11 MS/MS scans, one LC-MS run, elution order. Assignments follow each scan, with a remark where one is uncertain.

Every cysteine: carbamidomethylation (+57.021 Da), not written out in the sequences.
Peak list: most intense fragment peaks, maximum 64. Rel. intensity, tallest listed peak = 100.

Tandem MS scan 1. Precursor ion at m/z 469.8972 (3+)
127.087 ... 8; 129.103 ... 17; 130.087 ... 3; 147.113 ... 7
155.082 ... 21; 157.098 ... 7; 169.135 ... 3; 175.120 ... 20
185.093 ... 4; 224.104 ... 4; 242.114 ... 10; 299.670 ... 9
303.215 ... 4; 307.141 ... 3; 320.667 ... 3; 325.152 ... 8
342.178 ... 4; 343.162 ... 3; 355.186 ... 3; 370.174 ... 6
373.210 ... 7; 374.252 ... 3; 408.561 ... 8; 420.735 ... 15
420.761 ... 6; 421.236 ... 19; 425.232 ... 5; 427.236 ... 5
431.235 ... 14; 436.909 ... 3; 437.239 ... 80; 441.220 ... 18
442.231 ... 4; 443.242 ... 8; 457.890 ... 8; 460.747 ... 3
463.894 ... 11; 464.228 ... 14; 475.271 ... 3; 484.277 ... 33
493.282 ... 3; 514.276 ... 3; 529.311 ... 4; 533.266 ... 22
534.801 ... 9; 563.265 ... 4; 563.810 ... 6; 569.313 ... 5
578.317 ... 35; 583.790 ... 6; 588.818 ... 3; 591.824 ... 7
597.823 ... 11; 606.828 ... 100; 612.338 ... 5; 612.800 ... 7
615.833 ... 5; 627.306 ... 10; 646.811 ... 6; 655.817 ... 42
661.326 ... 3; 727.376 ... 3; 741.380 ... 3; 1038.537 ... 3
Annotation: 175.120 = y1 +R, 303.215 = y2 +K, 374.252 = y3 +A, 441.220 = y7^2, 533.266 = y9^2 +PS, 583.790 = y10^2 +T, 627.306 = y11^2 +S, 655.817 = y12^2 +G, 155.082 = b2 +PG, 242.114 = b3 +S, 343.162 = b4 +T, 342.178 = b7^2 +PSR, 484.277 = y9-98^2, 534.801 = y10-98^2, 578.317 = y11-98^2, 606.828 = y12-98^2, 646.811 = y12-18^2, 224.104 = b3-18, 325.152 = b4-18, 127.087 = a2, 437.239 = prec-98^3, 463.894 = prec-18^3, 157.098 = internal PS-28, 185.093 = internal PS, 464.228 = prec-18^3 isotope
Interpretation: PGSTPSRPSS[+79.9663]AKR (weak, 50%); alternatively PGSTPSRPS[+79.9663]SAKR (weak, 45%); alternatively PGSTPS[+79.9663]RPSSAKR (very weak, 5%)

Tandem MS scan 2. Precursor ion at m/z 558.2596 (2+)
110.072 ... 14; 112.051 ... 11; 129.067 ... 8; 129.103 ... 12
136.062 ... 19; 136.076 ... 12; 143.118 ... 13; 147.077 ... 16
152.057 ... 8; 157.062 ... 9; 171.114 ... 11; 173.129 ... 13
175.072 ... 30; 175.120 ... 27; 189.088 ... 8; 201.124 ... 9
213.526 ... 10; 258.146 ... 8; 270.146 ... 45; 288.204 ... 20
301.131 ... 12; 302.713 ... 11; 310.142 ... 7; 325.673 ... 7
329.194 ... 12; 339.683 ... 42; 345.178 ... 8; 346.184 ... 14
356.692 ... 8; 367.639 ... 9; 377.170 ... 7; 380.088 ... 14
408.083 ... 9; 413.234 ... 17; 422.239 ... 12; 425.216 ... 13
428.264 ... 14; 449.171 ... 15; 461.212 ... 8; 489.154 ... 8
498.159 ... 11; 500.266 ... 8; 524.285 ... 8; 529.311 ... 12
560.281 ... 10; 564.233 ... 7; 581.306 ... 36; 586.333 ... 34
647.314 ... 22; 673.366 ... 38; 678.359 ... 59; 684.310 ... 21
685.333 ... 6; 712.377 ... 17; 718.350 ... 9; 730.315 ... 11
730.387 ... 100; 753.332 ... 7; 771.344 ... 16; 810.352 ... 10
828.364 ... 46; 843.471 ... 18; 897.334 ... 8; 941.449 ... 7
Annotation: 175.120 = y1 +R, 288.204 = y2 +L, 684.310 = y6, 771.344 = y7 +S, 828.364 = y8 +G, 941.449 = y9 +L, 175.072 = b2 +SS, 345.178 = b4 +LG, 428.264 = y4-98, 529.311 = y5-98, 586.333 = y6-98, 673.366 = y7-98, 753.332 = y7-18, 377.170 = y7-18^2, 730.387 = y8-98, 810.352 = y8-18, 843.471 = y9-98, 422.239 = y9-98^2, 157.062 = b2-18, 270.146 = b3-18, 147.077 = a2, 143.118 = internal LG-28, 171.114 = internal LG, 173.129 = internal SL-28, 201.124 = internal SL, 258.146 = internal SLG
Interpretation: SSLGSGTAS[+79.9663]LR (strong, 95%)
Theoretical neutral mass: 1114.5020 Da; Matched intensity: 52%; Bond coverage: 6 of 10; Specificity: one end was not made by the enzyme; Order taken from the database: G6-S9

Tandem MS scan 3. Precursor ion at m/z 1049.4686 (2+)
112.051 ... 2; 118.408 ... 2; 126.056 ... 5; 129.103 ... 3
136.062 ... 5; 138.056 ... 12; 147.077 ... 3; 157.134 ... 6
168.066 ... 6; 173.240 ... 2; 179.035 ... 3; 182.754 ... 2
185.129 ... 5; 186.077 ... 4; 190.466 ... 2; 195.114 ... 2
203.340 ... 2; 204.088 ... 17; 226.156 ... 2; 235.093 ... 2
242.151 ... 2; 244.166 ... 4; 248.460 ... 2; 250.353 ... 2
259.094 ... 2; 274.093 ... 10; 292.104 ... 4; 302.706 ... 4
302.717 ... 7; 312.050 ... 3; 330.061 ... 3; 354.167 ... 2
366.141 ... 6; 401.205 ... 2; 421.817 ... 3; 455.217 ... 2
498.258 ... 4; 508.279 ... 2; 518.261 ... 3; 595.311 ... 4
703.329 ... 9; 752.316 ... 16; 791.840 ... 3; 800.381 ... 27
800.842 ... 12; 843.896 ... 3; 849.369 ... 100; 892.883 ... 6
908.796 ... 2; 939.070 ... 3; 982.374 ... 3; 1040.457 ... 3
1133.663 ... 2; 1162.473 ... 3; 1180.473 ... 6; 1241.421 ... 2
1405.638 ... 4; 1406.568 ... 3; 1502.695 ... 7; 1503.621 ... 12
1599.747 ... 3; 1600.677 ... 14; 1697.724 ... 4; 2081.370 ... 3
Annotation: 244.166 = y2 +PK, 982.374 = y8, 1180.473 = y10 +PT, 1406.568 = y12 +PE, 1503.621 = y13 +P, 752.316 = y13^2, 1600.677 = y14 +P, 800.842 = y14^2, 1697.724 = y15 +P, 849.369 = y15^2, 892.883 = y16^2 +S, 185.129 = b2 +AI, 401.205 = b4 +ES, 498.258 = b5 +P, 595.311 = b6 +P, 129.103 = y1-18, 226.156 = y2-18, 1162.473 = y10-18, 1405.638 = y13-98, 703.329 = y13-98^2, 1502.695 = y14-98, 791.840 = y14-18^2, 1599.747 = y15-98, 800.381 = y15-98^2, 843.896 = y16-98^2, 157.134 = a2, 1040.457 = prec-18^2, 195.114 = internal PP, 518.261 = internal PPPPE
Interpretation: AIESPPPPEPTPADCQS[+79.9663]PK (very strong, 99%)
Theoretical neutral mass: 2096.9126 Da; Matched intensity: 67%; Bond coverage: 9 of 18; Specificity: one end was not made by the enzyme; Order taken from the database: A1-I2, P8-E9, P10-T11, P12-S17, P18-K19

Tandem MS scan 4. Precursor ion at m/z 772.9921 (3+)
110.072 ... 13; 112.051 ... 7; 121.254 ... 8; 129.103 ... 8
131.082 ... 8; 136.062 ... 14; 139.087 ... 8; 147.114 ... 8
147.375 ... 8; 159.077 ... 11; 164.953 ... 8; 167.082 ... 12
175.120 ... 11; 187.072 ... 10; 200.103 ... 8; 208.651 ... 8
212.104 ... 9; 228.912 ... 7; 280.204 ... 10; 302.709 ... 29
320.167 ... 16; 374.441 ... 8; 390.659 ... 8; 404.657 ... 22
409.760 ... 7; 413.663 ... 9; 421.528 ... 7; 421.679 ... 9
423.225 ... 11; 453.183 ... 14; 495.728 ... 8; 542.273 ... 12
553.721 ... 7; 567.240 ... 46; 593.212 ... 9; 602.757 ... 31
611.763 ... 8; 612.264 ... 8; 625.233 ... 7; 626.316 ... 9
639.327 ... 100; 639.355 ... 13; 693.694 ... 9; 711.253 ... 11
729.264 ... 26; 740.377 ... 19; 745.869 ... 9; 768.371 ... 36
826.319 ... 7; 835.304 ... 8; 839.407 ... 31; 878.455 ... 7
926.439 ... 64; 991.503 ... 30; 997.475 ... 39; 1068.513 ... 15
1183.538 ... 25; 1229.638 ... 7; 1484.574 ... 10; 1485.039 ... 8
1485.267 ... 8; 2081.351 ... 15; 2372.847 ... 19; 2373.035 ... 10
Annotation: 175.120 = y1 +R, 542.273 = y4 +YGF, 639.327 = y5 +P, 320.167 = y5^2, 768.371 = y6 +E, 839.407 = y7 +A, 926.439 = y8 +S, 997.475 = y9 +A, 1068.513 = y10 +A, 1183.538 = y11 +D, 745.869 = y14^2 +PPI, 625.233 = b11^2, 729.264 = b7-98, 826.319 = b8-98, 413.663 = b8-98^2, 611.763 = b12-98^2, 131.082 = internal AS-28, 159.077 = internal AS, 187.072 = internal DA, 423.225 = internal PPID, 110.072 = immonium H, 612.264 = b12-98^2 isotope
Interpretation: TCHSSSS[+79.9663]PPIDAASAEPYGFR (very weak, 35%); alternatively T[+79.9663]CHSSSSPPIDAASAEPYGFR (very weak, 15%); alternatively TCHS[+79.9663]SSSPPIDAASAEPYGFR (very weak, 15%); alternatively TCHSS[+79.9663]SSPPIDAASAEPYGFR (very weak, 15%)

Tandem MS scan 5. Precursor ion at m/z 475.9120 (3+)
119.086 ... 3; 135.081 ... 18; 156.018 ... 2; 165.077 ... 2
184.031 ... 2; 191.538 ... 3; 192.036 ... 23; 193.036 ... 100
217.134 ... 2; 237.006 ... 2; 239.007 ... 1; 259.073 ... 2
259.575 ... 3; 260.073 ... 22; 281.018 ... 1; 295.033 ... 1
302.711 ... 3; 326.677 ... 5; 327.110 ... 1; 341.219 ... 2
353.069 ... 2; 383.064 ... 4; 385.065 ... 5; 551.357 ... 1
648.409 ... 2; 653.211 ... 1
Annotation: 341.219 = y3 +PPK, 551.357 = y5 +PL, 648.409 = y6 +P, 217.134 = a2
Interpretation: PFPTGT[+79.9663]PPPLPPK (very weak, 35%)

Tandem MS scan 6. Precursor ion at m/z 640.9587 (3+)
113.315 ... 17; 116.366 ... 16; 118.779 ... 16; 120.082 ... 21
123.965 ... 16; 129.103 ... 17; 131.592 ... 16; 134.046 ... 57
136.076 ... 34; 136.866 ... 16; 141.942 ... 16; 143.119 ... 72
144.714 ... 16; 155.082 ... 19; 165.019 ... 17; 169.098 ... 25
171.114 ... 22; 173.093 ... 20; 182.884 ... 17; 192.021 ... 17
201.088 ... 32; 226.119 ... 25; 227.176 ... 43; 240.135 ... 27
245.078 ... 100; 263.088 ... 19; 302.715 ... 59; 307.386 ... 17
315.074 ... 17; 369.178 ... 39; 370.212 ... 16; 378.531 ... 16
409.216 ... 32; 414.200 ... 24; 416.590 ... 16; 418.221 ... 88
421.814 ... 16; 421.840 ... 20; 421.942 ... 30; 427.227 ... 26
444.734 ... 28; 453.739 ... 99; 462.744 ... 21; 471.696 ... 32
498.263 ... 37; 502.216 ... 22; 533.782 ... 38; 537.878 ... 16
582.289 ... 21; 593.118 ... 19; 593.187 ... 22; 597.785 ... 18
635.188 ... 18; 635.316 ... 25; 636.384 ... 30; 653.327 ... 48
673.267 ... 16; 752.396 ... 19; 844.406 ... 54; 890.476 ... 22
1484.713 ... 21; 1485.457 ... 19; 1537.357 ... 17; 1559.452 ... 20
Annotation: 134.046 = y1 +D, 263.088 = y2 +E, 502.216 = y5 +PAA, 414.200 = b4, 582.289 = b6 +PA, 653.327 = b7 +A, 752.396 = b8 +V, 245.078 = y2-18, 635.316 = b7-18
Interpretation: QADVPAAVTAAAATT[+79.9663]PAAED (weak, 60%); alternatively QADVPAAVTAAAAT[+79.9663]TPAAED (very weak, 25%)

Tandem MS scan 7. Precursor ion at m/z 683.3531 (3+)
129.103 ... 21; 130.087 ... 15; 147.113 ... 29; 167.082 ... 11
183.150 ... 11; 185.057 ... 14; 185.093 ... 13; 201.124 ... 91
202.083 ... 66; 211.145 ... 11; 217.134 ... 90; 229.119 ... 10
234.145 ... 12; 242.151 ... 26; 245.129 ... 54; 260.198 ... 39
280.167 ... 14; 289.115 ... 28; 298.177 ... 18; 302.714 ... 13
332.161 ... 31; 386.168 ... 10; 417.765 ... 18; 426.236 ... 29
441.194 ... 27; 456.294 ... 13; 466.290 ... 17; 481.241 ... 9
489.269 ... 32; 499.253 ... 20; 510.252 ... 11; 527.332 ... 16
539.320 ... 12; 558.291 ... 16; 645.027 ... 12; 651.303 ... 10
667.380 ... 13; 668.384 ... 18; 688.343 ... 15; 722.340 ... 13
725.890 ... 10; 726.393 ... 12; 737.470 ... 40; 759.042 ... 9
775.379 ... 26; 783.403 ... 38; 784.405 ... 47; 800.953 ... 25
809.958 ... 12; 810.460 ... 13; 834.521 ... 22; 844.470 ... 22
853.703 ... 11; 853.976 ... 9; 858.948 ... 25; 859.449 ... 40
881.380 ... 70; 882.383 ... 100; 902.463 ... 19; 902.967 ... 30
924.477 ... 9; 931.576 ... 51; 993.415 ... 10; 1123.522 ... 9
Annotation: 456.294 = y4, 527.332 = y5 +A, 737.470 = y7 +PI, 834.521 = y8 +P, 417.765 = y8^2, 931.576 = y9 +P, 466.290 = y9^2, 858.948 = y16^2, 902.463 = y17^2 +S, 245.129 = b2 +PF, 332.161 = b3 +S, 809.958 = y16-98^2, 510.252 = b10-98^2, 217.134 = a2, 810.460 = y16-98^2 isotope, 859.449 = y16^2 isotope, 902.967 = y17^2 isotope
Interpretation: PFSPPIHS[+79.9663]SSPPPIAPLAR (weak, 55%); alternatively PFSPPIHSSS[+79.9663]PPPIAPLAR (very weak, 15%); alternatively PFSPPIHSS[+79.9663]SPPPIAPLAR (very weak, 15%)

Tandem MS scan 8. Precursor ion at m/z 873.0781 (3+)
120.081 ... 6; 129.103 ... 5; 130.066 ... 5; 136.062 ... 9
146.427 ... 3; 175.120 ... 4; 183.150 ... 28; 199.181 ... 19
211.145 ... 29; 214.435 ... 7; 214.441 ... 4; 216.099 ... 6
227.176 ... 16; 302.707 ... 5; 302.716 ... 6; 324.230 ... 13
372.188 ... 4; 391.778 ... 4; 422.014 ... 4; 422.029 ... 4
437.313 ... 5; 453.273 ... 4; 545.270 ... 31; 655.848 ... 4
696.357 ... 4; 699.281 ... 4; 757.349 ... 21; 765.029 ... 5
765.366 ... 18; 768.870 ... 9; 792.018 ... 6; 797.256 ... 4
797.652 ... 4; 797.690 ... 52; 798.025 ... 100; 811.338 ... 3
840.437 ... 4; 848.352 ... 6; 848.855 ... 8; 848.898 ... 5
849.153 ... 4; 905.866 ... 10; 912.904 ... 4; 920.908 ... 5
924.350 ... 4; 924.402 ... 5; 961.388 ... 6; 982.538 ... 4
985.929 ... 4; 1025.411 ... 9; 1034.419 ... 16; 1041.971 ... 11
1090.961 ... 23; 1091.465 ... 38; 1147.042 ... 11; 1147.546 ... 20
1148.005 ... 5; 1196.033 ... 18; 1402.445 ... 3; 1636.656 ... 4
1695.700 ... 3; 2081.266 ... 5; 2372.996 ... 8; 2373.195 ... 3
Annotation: 175.120 = y1 +R, 545.270 = y5, 757.349 = y7 +PD, 924.350 = y8 +S[+79.9663], 1695.700 = y15, 848.352 = y15^2, 905.866 = y16^2 +D, 1034.419 = y18^2 +EQ, 1090.961 = y19^2 +L, 1196.033 = y21^2 +PI, 797.690 = y21^3, 227.176 = b2 +LL, 324.230 = b3 +P, 437.313 = b4 +I, 811.338 = y14-17^2, 920.908 = y17-98^2, 961.388 = y17-17^2, 1025.411 = y18-18^2, 1041.971 = y19-98^2, 1147.042 = y21-98^2, 199.181 = a2, 453.273 = internal PILE, 696.357 = internal PILEQD, 798.025 = y21^3 isotope, 848.855 = y15^2 isotope, 1091.465 = y19^2 isotope, 1147.546 = y21-98^2 isotope
Interpretation: LLPILEQDGIENSRDS[+79.9663]PDGPTDR (very strong, 98%)
Theoretical neutral mass: 2616.2069 Da; Matched intensity: 66%; Bond coverage: 10 of 22; Specificity: one end was not made by the enzyme; Order taken from the database: E6-Q7, G9-D15, P17-D18, G19-D22

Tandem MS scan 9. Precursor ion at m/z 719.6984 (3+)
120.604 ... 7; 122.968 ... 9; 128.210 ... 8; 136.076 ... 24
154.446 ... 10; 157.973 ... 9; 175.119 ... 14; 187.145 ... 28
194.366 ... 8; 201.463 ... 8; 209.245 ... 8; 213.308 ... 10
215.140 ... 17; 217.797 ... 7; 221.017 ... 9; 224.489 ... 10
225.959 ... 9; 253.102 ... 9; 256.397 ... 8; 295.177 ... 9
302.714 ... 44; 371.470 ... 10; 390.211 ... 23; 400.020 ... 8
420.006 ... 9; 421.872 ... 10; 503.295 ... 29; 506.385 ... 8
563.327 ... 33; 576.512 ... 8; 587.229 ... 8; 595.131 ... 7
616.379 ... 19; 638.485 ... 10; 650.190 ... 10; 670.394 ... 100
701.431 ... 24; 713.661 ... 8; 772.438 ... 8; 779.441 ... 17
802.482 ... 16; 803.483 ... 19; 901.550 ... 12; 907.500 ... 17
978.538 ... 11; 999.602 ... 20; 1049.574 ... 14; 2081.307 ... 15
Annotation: 175.119 = y1 +R, 390.211 = y3 +SQ, 503.295 = y4 +I, 616.379 = y5 +L, 779.441 = y6 +Y, 907.500 = y7 +Q, 978.538 = y8 +A, 1049.574 = y9 +A, 136.076 = immonium Y
Interpretation: VTITGS[+79.9663]PAATQAAQYLISQR via the M+1 peak (weak, 60%); alternatively VT[+79.9663]ITGSPAATQAAQYLISQR via the M+1 peak (very weak, 10%); alternatively VTITGSPAAT[+79.9663]QAAQYLISQR via the M+1 peak (very weak, 10%); alternatively VTIT[+79.9663]GSPAATQAAQYLISQR via the M+1 peak (very weak, 10%)

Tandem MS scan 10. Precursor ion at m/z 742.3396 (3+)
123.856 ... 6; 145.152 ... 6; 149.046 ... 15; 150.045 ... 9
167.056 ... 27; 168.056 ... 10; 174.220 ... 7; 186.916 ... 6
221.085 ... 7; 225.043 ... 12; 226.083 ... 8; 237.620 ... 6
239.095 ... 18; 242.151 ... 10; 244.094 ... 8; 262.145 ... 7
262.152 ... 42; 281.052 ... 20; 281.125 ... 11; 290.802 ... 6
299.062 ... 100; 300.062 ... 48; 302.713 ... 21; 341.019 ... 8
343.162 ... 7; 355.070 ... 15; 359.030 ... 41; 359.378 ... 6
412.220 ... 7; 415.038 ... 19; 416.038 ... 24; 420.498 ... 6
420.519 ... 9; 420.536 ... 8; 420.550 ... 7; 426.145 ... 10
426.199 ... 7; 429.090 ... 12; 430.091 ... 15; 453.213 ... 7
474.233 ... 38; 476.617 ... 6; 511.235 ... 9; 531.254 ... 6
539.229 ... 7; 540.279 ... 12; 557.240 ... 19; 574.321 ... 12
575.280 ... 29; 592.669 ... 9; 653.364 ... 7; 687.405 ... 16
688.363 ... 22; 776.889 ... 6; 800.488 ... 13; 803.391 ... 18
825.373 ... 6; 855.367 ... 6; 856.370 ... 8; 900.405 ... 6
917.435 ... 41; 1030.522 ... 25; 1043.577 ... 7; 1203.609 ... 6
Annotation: 262.152 = y2 +SR, 474.233 = y4 +PD, 237.620 = y4^2, 575.280 = y5 +T, 688.363 = y6 +L, 803.391 = y7 +D, 917.435 = y8 +N, 1030.522 = y9 +L, 244.094 = b2 +EN, 900.405 = y8-17, 776.889 = y14-17^2, 226.083 = b2-18, 557.240 = b5-98, 855.367 = b8-98, 343.162 = internal LND, 412.220 = internal LPSN, 540.279 = internal PSNLQ, 653.364 = internal PSNLQL, 856.370 = b8-98 isotope
Interpretation: ENMS[+79.9663]LPSNLQLNDLTPDSR via the M+1 peak (moderate, 75%); alternatively ENMSLPS[+79.9663]NLQLNDLTPDSR via the M+1 peak (very weak, 25%)

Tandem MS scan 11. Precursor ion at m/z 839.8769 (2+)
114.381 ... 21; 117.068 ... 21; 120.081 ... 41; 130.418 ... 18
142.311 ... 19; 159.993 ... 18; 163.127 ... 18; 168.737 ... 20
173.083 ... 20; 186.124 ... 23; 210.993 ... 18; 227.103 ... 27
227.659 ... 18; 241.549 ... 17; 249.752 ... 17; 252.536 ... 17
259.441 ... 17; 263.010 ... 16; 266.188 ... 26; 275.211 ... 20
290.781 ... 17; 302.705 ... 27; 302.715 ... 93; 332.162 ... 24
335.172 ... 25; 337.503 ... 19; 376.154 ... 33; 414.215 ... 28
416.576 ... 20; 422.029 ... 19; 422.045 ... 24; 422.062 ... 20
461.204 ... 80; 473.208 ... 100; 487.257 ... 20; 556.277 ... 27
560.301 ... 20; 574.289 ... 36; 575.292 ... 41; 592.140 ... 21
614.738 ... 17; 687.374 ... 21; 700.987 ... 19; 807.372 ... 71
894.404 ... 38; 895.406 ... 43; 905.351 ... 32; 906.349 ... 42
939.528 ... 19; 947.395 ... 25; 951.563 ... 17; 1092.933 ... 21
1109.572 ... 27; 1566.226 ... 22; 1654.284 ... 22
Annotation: 376.154 = y3 +PEM, 473.208 = y4 +P, 905.351 = y8, 332.162 = b3 +SPF, 461.204 = b4 +E, 574.289 = b5 +I, 687.374 = b6 +I, 807.372 = y8-98, 894.404 = y9-98, 556.277 = b5-18, 487.257 = internal PFEI, 120.081 = immonium F, 895.406 = y9-98 isotope
Interpretation: SPFEIISPPAS[+79.9663]PPEM (very strong, 99%)
Theoretical neutral mass: 1677.7361 Da; Matched intensity: 37%; Bond coverage: 7 of 14; Specificity: one end was not made by the enzyme; Order taken from the database: S1-F3, P8-S11, P13-M15

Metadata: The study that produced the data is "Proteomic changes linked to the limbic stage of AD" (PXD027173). Material from Homo sapiens was analysed. Conditions of this sample: material: brain tissue, perirhinal cortex; clinical group: Alzheimer's disease (Braak stage III-IV); extract: Fe(III)-IMAC phosphopeptide enrichment. Cleaved with trypsin. How were the spectra acquired? On Q Exactive HF, using HCD.